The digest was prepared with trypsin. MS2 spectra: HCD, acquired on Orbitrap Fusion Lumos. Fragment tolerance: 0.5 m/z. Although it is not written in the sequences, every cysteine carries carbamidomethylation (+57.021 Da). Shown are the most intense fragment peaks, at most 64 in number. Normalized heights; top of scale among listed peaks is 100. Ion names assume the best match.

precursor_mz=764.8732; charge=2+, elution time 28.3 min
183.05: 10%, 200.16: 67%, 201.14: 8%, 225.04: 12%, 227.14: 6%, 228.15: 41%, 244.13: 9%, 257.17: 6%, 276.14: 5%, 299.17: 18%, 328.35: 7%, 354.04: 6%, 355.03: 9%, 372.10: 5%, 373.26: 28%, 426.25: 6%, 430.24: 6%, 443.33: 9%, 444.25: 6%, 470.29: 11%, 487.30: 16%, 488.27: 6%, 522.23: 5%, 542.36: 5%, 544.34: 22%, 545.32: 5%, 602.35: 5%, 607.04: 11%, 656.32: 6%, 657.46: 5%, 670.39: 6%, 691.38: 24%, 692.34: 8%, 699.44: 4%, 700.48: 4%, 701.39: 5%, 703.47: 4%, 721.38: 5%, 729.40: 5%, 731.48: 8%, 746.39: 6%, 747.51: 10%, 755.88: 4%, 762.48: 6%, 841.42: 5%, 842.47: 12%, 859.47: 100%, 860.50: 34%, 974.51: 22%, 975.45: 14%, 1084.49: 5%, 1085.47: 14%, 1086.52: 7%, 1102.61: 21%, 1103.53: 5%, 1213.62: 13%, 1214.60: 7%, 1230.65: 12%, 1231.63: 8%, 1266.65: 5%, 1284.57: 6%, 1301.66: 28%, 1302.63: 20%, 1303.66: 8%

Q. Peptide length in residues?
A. It contains 14 residues.

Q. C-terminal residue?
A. K (lysine).

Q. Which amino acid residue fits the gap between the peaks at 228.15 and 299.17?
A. A residue mass of 71.04, that of alanine (A), matches the observed gap of 71.02.

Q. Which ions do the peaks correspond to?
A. y2 +EK (276.14), y3 +P (373.26), y4 +N (487.30), y5 +G (544.34), y6 +F (691.38), y7 +A (762.48), y8 +P (859.47), y8^2 (430.24), y9 +D (974.51), y10 +Q (1102.61), y11 +Q (1230.65), y12 +A (1301.66), b2 +NI (228.15), b3 +A (299.17), b6 +QQD (670.39), y4-17 (470.29), y8-18 (841.42), y8-17 (842.47), y10-18 (1084.49), y10-17 (1085.47), y11-17 (1213.62), y11-18^2 (607.04), y12-17 (1284.57), a2 (200.16), parent-18^2 (755.88), y4 13C (488.27), y5 13C (545.32), y6 13C (692.34), y8 13C (860.50), y9 13C (975.45), y10-17 13C (1086.52), y10 13C (1103.53), y11-17 13C (1214.60), y11 13C (1231.63), y12 13C (1302.63)

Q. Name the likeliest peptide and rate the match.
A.
1. NIAQQDPAFGNPEK (high, 99%)